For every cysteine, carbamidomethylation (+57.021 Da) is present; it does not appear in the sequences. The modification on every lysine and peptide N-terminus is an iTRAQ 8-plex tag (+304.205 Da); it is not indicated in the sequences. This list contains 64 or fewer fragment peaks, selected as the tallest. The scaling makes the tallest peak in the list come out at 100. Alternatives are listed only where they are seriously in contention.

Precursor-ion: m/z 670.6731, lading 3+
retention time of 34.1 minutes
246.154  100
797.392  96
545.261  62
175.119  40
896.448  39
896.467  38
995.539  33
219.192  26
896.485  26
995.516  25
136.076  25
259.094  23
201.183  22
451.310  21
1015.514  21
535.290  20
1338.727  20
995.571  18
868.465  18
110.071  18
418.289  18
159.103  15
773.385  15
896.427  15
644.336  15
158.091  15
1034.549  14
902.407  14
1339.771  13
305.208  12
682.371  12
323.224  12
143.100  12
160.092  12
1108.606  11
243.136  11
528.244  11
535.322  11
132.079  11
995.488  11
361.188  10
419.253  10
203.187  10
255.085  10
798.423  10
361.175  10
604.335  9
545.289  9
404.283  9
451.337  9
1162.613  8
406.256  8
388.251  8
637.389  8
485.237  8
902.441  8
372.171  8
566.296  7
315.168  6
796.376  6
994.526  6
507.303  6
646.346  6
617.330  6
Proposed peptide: TEFDVVIEEVPSN[Deamidated]AR
Match probability: 0.99
Molecular formula: C81[13C]7H140N21[15N]O31
Calculated mass: 2009.0260 Da
Matched intensity: 49%
Cleavages seen: 12 of 14
Observed mass: 2008.997 Da
Order not shown by the fragments: E2-F3, P11-S12
Ion assignments: {"y1": 175.119, "y2": 246.154, "y3": 361.188, "y5": 545.261, "y6": 644.336, "y7": 773.385, "y8": 902.407, "y9": 1015.514, "b1": 406.256, "b3": 682.371, "b4": 797.392, "b5": 896.467, "b6": 995.539, "b7": 1108.606, "y1-NH3": 158.091, "y5-NH3": 528.244, "a2": 507.303, "a5": 868.465, "internal IE": 243.136, "internal EE": 259.094}

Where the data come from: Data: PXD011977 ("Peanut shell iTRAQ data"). Organism of origin: Arachis hypogaea. The sample: run type: fraction series; material: shell; extract: high-pH reversed-phase peptide fraction; itraq channels: mixed treatment conditions. Cleavage enzyme: trypsin. Analysis was carried out on TripleTOF 5600.